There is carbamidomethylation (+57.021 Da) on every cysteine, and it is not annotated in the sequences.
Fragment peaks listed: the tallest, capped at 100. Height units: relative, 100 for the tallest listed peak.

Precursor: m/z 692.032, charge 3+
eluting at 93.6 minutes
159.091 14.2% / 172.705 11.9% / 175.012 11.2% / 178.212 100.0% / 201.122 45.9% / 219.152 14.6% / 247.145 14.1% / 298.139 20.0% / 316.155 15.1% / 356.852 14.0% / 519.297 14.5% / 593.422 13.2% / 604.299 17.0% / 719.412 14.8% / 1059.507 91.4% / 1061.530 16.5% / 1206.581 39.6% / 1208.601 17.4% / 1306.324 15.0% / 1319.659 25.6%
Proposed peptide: DLSLGGVLLFPVDDK[+114.0429]ESR (60%)
Precursor neutral mass: 2073.074 Da
What each peak is: 1059.507 is y_8 | 1206.581 is y_9 | 1319.659 is y_10 | 316.155 is b_3 | 298.139 is b_3-H2O | 201.122 is a_2

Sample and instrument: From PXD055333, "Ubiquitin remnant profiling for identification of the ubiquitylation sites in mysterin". The sample under study is from Homo sapiens. Protease for the digest: trypsin. MS instrument: Orbitrap Fusion Lumos | fragmentation: HCD.